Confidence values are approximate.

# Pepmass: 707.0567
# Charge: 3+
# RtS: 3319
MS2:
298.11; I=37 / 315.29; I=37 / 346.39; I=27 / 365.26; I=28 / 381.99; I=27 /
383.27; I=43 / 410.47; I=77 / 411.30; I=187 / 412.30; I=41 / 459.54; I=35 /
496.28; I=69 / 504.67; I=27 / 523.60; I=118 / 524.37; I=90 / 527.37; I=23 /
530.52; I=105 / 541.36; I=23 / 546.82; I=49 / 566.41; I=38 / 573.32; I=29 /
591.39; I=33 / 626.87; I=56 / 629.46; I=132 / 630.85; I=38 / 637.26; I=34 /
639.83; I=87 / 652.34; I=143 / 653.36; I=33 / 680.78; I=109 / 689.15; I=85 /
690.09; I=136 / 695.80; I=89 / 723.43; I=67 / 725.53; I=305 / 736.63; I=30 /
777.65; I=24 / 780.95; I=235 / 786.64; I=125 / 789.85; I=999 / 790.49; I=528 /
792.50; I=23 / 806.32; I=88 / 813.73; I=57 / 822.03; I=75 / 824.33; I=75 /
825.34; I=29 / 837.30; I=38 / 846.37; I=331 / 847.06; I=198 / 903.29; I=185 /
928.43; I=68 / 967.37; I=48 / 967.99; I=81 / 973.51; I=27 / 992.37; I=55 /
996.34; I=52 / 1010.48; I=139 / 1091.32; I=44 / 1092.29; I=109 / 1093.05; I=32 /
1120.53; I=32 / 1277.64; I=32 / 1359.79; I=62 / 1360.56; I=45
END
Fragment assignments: b3-NH3 298.11, y3 346.39, b4-NH3 411.30, b4-NH3 iso1 412.30, y5 530.52, b5 541.36, y6 629.46, b6-H2O 652.34, y12++ 690.09, b7-H2O 723.43, y13++ 725.53, y14-H2O++ 780.95, b14-H2O++ 786.64, y14++ 789.85, y8 813.73, b8-H2O 824.33, y15++ 846.37, y16++ 903.29, y17++ 967.99, y18++ 996.34, b9-H2O 1010.48, y11 1277.64
Leading candidate: QGELIEATWYDALVAIAKK
Probability: 99%
PTMs: none | Chemical formula: C98H155N23O29 | Calculated mass: 2118.1361 Da | Matched intensity: 56% | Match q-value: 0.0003 | Measured neutral mass: 2118.148 Da | Residues whose order the peaks leave open: W9-D11, A12-L13, A15-I16, A17-K19

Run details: The study covers Acetobacterium wieringae and Anaerotignum neopropionicum DSM 3847. Sample details: strain: Acetobacterium wieringae strain JM + Anaerotignum neopropionicum DSM 3847; material: cell pellet; treatment: carbon monoxide with 20 mM acetate; medium: basal medium with 1 mM formate, 0.1 g/L yeast extract, 20 mM acetate, CO/N2/CO2 (50:30:20) headspace; time: day 4; extract: SDS lysate, in-gel trypsin digest; fraction: gel slice 1. Protease for the digest: trypsin. Instrument and fragmentation method: LTQ Orbitrap, CID. Expect fragment mass errors of up to 0.5 m/z.